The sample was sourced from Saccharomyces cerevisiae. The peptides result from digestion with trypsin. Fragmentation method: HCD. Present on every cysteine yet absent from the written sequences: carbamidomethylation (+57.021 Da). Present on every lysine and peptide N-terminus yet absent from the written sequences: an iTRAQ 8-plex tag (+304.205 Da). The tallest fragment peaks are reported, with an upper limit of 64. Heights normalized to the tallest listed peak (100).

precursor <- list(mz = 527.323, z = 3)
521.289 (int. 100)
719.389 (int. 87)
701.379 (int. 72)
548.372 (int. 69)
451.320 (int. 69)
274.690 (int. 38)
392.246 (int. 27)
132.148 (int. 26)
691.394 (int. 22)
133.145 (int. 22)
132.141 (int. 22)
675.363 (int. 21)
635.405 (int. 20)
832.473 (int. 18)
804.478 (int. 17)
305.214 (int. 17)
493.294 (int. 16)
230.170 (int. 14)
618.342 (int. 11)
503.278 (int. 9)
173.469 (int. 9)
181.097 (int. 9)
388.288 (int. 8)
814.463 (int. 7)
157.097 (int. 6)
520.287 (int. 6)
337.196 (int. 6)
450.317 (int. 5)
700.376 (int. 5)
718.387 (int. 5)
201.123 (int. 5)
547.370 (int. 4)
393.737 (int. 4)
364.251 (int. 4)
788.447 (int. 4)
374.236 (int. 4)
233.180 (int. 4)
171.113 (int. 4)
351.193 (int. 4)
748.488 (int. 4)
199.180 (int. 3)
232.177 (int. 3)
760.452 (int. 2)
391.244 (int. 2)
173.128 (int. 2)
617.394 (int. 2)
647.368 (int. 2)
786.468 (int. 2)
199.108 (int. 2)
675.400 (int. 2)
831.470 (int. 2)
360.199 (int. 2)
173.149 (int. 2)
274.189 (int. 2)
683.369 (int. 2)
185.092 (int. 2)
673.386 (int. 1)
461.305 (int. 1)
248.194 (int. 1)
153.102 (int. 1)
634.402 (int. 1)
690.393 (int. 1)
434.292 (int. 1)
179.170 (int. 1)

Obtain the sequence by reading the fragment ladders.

The precursor m/z of 527.323 at charge 3+ translates to a neutral mass of 1578.947 Da.

In the y series, reading runs from the C-terminus and begins at water plus a proton (19.018):
y1 451.320: +432.302 = K(+304.21)
y2 548.372: +97.052 = P
y3 635.405: +87.033 = S
y4 748.488: +113.083 = L/I
From the final y ion to the full peptide (MH+): 831.47 = residues not identified by this step

b ladder as read from the N-terminus, with a proton (1.007) as the base:
b1 392.246: +391.239 = S with the terminal +304.21
b2 521.289: +129.043 = E
b3 618.342: +97.053 = P
b4 719.389: +101.047 = T
b5 832.473: +113.084 = L/I

The spectrum matches SEPTIISPK, whose calculated mass is 1578.944 Da. The ladders do not distinguish L from I.

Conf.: 0.99
Peak labels: b2 521.289, b4 719.389, b4-18 701.379, y2 548.372, y1 451.320, y2^2+ 274.690, b1 392.246, a4 691.394, y3 635.405, b5 832.473, a5 804.478, cleaved tag 305.214, a2 493.294, b3 618.342, b2-18 503.278, int. PT-18 181.097, b5-18 814.463, int. SP-28 157.097, int. IS 201.123, a1 364.251, int. PT-28 171.113, y4 748.488, int. IS-28 173.128, y3-18 617.394, int. PT 199.108, int. SP 185.092, y1-17 434.292